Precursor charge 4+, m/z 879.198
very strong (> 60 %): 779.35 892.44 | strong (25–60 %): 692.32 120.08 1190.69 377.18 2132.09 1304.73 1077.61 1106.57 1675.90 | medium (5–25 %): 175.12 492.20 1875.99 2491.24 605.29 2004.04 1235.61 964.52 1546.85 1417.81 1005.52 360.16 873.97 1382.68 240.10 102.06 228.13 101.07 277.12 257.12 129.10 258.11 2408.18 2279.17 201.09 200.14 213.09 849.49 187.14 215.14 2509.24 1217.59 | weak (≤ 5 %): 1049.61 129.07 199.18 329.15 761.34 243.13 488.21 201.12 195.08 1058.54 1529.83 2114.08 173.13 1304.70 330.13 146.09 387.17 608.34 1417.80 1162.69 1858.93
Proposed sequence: KLTQHQIDLINLEEAEQQFETLLSSIDSDR (99%)
Chemical formula: C151H245N41O55 | Calculated mass: 3512.7635 Da | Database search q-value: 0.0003 | Protein match: Benzil reductase ((S)-benzoin forming) (yueD, O32099) | Position in protein: 42-71 | Protein's organism: Bacillus subtilis | Precursor neutral mass: 3512.763 Da
Peak labels: y1 (175.12), y3 (377.18), y4 (492.20), y5 (605.29), y6 (692.32), y7 (779.35), y8 (892.44), y9 (1005.52), y10 (1106.57), y11 (1235.61), y12 (1382.68), b7 (849.49), b8 (964.52), b9 (1077.61), b10 (1190.69), b11 (1304.73), b12 (1417.81), b13 (1546.85), b14 (1675.90), b15(2+) (873.97), b16 (1875.99), b17 (2004.04), b18 (2132.09), b19 (2279.17), b21 (2509.24), y3-NH3 (360.16), y7-H2O (761.34), y11-H2O (1217.59), b13-NH3 (1529.83), b18-H2O (2114.08), b21-H2O (2491.24), a9 (1049.61), a10 (1162.69), internal LS-CO (173.13), internal LT-CO (187.14), internal IN-CO (200.14), internal EA (201.09), internal LS (201.12), internal LT (215.14), internal IN (228.13), internal EQ-H2O (240.10), internal LE (243.13), internal QQ (257.12), internal EQ (258.11), internal FE (277.12), internal AEQ (329.15), internal EEA (330.13), Q immonium (101.07), E immonium (102.06), F immonium (120.08)

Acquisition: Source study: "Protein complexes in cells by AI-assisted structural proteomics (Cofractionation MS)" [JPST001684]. Organism: Bacillus subtilis subsp. subtilis str. 168. Sample details: strain: 168. Digested with trypsin. Tandem mass spectra were obtained on Q Exactive.